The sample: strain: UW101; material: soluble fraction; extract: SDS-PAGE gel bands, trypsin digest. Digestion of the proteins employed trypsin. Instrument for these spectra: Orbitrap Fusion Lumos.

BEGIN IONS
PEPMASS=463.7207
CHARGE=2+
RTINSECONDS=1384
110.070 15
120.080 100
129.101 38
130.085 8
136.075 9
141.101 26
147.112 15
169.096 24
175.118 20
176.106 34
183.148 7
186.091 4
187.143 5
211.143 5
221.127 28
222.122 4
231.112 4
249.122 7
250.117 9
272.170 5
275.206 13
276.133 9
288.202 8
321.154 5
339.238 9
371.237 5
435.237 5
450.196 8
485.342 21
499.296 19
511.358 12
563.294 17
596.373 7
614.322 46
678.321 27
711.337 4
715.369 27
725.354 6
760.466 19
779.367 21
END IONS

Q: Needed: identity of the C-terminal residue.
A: Arginine, R.

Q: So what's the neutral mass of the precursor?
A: The neutral mass is 925.427 Da, from (m/z − 1.00728) × 2.

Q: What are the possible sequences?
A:
1) FTDQM[Oxidation]LR (almost certain)

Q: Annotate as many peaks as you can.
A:
| m/z | ion |
|---|---|
| 120.08 | Imm-F |
| 175.12 | y1 |
| 221.13 | a2 |
| 231.11 | b2-H2O |
| 249.12 | b2 |
| 288.20 | y2 |
| 371.24 | y3-CH4SO |
| 435.24 | y3 |
| 499.30 | y4-CH4SO |
| 563.29 | y4 |
| 614.32 | y5-CH4SO |
| 678.32 | y5 |
| 715.37 | y6-CH4SO |
| 779.37 | y6 |

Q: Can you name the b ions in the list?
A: b2.

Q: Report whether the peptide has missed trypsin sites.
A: No site was missed.

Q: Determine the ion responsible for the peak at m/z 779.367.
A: At m/z 779.367: y6, corresponding to the last 6 residues (TDQMLR), charge 1+.